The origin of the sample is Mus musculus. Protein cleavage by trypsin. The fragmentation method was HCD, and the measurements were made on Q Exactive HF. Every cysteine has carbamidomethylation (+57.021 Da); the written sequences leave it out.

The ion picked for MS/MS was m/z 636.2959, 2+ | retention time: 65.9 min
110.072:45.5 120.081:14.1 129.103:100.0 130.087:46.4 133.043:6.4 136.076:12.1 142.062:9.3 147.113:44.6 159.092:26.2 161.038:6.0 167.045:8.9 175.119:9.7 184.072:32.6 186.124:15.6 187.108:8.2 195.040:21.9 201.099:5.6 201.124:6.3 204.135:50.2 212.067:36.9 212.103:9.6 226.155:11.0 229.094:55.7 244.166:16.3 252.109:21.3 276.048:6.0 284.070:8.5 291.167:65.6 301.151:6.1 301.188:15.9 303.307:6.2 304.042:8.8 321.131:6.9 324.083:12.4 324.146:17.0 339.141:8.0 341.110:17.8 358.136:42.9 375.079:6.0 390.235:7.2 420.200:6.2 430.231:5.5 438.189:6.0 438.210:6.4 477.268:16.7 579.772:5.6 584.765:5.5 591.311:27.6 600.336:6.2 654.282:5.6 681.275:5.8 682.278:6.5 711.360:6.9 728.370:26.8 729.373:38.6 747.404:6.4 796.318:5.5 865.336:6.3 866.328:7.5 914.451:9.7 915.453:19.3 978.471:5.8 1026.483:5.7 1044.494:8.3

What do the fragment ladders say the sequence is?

The precursor at m/z 636.2959 with charge 2+ has a neutral mass of 1270.577 Da.

y ladder (C-terminus first), start = water + proton (19.018):
y1 147.113: +128.095 = K
y2 204.135: +57.022 = G
y3 291.167: +87.032 = S
y4 390.235: +99.068 = V
y5 477.268: +87.033 = S
y6 591.311: +114.043 = N
y7 728.370: +137.059 = H
y8 914.451: +186.081 = W
The last y ion falls 357.13 short of MH+, which corresponds to an open gap

b ions: N-terminus first, starting mass one proton (1.007):
b2 229.094: +228.087 = possibly M + P, or N + N (order not shown)
b3 358.136: +129.042 = E
b5 681.275: +323.139 = possibly H + W (order not shown)

Together the steps give [228.087]EWHNSVSGK, with each open stretch written as its mass.

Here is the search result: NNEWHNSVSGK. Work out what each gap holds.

228.087 Da is NN, whose residues add up to 228.086.
Total: 1270.569 Da calculated, 1270.577 Da from the precursor.

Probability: 0.99
Annotation: Imm-H 110.072 | y1-H2O 129.103 | y1-NH3 130.087 | y1 147.113 | Imm-W 159.092 | y2-H2O 186.124 | y2-NH3 187.108 | a2 201.099 | y2 204.135 | b2-NH3 212.067 | b2 229.094 | HN internal 252.109 | y3 291.167 | NSV internal 301.151 | HNS-H2O internal 321.131 | WH internal 324.146 | HNS internal 339.141 | b3-NH3 341.110 | b3 358.136 | y4 390.235 | WHN internal 438.189 | HNSV internal 438.210 | y5 477.268 | y6 591.311 | b5 681.275 | y7 728.370 | y8 914.451